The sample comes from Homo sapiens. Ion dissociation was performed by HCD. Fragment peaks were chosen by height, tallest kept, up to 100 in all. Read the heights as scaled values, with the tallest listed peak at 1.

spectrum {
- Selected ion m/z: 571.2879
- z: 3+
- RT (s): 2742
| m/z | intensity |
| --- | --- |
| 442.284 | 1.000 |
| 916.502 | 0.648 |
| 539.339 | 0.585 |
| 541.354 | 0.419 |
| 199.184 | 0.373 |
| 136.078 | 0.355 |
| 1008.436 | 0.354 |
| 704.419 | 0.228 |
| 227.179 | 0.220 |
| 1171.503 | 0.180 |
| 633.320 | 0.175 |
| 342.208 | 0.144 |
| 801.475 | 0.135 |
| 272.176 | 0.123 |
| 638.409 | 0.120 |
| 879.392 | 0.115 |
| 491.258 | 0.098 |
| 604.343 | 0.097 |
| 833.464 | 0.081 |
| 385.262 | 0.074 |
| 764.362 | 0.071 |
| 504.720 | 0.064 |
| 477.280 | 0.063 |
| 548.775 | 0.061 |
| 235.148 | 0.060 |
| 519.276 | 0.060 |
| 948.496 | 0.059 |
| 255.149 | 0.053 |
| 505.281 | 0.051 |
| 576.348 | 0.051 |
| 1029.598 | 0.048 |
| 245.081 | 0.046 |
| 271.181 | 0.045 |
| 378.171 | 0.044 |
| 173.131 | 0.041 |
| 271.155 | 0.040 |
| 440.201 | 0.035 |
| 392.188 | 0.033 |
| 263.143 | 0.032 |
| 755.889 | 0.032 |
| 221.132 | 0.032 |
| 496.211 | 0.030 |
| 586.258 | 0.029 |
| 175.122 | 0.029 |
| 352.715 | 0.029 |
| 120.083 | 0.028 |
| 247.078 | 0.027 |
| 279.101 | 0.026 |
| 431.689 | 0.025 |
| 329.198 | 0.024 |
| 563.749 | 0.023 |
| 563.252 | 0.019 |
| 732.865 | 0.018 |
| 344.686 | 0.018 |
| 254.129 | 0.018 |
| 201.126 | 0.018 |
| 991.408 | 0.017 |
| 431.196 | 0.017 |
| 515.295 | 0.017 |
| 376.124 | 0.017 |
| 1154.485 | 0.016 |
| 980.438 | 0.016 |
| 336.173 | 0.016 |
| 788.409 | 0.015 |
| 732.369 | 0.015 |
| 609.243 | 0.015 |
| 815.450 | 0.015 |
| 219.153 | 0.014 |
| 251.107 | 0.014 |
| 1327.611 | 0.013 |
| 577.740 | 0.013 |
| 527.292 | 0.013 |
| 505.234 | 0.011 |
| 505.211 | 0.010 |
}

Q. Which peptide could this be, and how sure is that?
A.
* [+43.0058]-VKTFNMDEYVGLPR, 98%

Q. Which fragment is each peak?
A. y4 (442.284); y5 (541.354); immonium Y (136.078); y6 (704.419); b9 (1171.503); y2 (272.176); y7 (833.464); y3 (385.262); internal YV-CO (235.148); y8 (948.496); y2-NH3 (255.149); internal DE (245.081); b2 (271.181); internal EYV (392.188); internal YV (263.143); b8-NH3²⁺ (496.211); b9²⁺ (586.258); y1 (175.122); y6²⁺ (352.715); immonium F (120.083); internal MD (247.078); b7-NH3²⁺ (431.689); b7-H2O²⁺ (431.196); internal MDE (376.124); b9-NH3 (1154.485); y7-H2O (815.450); b11 (1327.611); b9-NH3²⁺ (577.740)

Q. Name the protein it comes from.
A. Glucosamine-6-phosphate deaminase 1 (GNPDA1, P46926), residues 66 to 79; number of other genes with the same peptide: 1.

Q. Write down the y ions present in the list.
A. y1, y2, y3, y4, y5, y6, y7 and y8.

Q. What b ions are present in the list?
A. b2, b9 and b11.

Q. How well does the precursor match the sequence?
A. Theoretical m/z = 571.2873, thus error = +1.1 ppm.